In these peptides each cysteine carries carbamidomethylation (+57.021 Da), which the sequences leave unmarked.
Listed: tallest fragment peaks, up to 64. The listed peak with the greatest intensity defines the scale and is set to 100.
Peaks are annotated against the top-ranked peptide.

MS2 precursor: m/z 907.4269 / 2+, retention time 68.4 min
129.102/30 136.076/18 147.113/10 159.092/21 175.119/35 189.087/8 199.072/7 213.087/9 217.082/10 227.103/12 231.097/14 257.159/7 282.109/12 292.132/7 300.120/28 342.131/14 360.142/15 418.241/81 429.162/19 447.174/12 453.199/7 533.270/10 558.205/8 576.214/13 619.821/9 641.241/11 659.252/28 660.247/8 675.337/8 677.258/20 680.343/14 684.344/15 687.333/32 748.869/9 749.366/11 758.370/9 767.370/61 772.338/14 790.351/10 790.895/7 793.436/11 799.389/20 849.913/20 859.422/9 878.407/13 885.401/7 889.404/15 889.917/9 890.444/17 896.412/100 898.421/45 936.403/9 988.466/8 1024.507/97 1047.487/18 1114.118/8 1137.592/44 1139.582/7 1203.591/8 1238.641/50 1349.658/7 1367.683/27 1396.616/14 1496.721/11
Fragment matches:
y8 896.412
y9 1024.507
y4 418.241
y7 767.370
y11 1238.641
precursor-H2O++ 898.421
y10 1137.592
y1 175.119
b6-H2O 659.252
b3-H2O 300.120
y12 1367.683
y14++ 799.389
b6 677.258
y15++ 849.913
b4-H2O 429.162
b9 1047.487
y12++ 684.344
int(TEE) 360.142
b7-H2O 772.338
int(TEE-H2O) 342.131
y6 680.343
b12 1396.616
int(TE) 231.097
b5 576.214
y8-H2O 878.407
b4 447.174
y7-H2O 749.366
y13 1496.721
y5 533.270
b7 790.351
b2 217.082
int(TE-H2O) 213.087
y11++ 619.821
y13++ 748.869
y12-H2O++ 675.337
a2 189.087
b5-H2O 558.205
y2-NH3 257.159
y12-H2O 1349.658
b2-H2O 199.072
Sequence: DTTEETLKESFDGSVR
Confidence in the match: almost certain
Formula: C75H120N20O32
Calculated monoisotopic mass: 1812.8378 Da
Precursor error: +0.8 ppm
Intensity explained: 77%
Backbone bonds with an ion: 13 of 15
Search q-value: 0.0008
Organism: Homo sapiens
Peptide ends: one end was not made by the enzyme
Order not shown by the fragments: G13-V15

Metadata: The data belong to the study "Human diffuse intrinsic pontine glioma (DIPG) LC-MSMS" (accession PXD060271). The sample is from Homo sapiens. Sample details: material: cells; extract: anti-Flag immunoprecipitation. Proteins were digested with trypsin. Peptides were fragmented with HCD and the spectra were recorded on Q Exactive HF.